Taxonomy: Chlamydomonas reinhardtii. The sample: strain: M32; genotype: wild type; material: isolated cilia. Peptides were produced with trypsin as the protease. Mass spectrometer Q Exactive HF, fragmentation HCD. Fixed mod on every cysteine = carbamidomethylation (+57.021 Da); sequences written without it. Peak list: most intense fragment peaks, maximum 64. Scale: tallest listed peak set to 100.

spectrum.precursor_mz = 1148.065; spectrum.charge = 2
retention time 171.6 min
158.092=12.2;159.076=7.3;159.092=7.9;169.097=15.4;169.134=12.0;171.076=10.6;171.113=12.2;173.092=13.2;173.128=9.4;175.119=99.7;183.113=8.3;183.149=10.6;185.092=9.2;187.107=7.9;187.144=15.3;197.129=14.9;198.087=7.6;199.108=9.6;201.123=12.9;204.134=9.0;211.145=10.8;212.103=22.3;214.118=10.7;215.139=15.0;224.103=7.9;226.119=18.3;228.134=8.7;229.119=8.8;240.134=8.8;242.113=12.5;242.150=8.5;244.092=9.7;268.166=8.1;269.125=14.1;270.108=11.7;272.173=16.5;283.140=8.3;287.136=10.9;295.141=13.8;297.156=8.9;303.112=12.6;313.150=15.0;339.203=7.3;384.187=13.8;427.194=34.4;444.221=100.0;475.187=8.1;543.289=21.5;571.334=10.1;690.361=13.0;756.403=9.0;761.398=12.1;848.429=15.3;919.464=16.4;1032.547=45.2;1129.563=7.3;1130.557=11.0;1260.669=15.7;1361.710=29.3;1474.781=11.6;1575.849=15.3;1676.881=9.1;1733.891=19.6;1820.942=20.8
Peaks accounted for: 158.092 (y1-NH3), 159.076 (int AS), 169.134 (int VP-CO), 173.092 (int TA), 175.119 (y1), 187.144 (int TL-CO), 197.129 (int VP), 201.123 (int LD-CO), 215.139 (int TL), 229.119 (int LD), 270.108 (int PGD), 303.112 (b3), 427.194 (y4-NH3), 444.221 (y4), 543.289 (y5), 690.361 (y6), 761.398 (y7), 848.429 (y8), 919.464 (y9), 1032.547 (y10), 1129.563 (y11-H2O), 1130.557 (b12-H2O), 1260.669 (y12), 1361.710 (y13), 1474.781 (y14), 1575.849 (y15), 1676.881 (y16), 1733.891 (y17), 1820.942 (y18)
Peptide: AACTASGTTLTLDLASAFVPGDR, 99%
Elemental formula: C97H159N27O35S
Monoisotopic mass: 2294.1213 Da
Share of listed intensity explained: 62%
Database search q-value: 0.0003
Neutral mass: 2294.115 Da
Termini: one end was not made by the enzyme
Residues the ladder does not order: A1-C3, T4-A5, L12-D13, P20-D22